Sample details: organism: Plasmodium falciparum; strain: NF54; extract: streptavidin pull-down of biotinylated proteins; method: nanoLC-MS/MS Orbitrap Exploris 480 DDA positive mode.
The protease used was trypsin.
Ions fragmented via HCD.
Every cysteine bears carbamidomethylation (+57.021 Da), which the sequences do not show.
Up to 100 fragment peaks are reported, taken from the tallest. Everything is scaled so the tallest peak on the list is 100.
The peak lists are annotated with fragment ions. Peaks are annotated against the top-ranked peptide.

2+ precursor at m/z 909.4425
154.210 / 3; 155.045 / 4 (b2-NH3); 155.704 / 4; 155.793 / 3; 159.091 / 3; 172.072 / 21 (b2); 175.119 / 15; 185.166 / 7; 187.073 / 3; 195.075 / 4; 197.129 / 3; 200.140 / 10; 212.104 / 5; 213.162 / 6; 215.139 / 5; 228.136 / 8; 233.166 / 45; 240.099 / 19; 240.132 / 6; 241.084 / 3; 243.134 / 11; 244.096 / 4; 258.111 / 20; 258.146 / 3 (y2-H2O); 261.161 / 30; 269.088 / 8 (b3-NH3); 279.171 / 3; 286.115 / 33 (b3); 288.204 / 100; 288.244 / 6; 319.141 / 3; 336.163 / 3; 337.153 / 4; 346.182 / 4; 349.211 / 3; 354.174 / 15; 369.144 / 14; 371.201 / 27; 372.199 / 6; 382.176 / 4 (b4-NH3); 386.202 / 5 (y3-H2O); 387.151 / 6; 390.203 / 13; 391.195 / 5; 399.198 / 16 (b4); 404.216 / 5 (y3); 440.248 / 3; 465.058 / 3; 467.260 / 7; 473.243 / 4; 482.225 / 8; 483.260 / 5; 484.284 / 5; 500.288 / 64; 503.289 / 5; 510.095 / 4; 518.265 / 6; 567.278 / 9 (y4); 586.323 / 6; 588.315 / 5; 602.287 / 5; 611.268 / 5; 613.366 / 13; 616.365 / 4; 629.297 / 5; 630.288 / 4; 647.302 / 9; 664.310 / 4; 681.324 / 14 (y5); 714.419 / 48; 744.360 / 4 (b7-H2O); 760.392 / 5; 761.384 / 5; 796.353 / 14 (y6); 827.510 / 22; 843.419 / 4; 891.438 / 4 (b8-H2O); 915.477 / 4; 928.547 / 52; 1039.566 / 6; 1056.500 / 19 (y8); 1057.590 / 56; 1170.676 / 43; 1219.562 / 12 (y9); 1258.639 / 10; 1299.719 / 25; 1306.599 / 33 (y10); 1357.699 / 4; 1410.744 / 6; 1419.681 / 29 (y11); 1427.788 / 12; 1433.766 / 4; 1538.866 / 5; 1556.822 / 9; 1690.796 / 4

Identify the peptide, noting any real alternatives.
GNNIISYFLDNYQEK (near certain)
Probably mixed in: FLEQELETITIPDLR (2+, m/z 908.99): y1 175.119, b2 261.161, y2 288.204, b3 390.203, b4 518.265, y5 613.366, b5 647.302, y6 714.419, b6 760.392, y8 928.547, y9 1057.590, y10 1170.676, y11 1299.719, y13 1556.822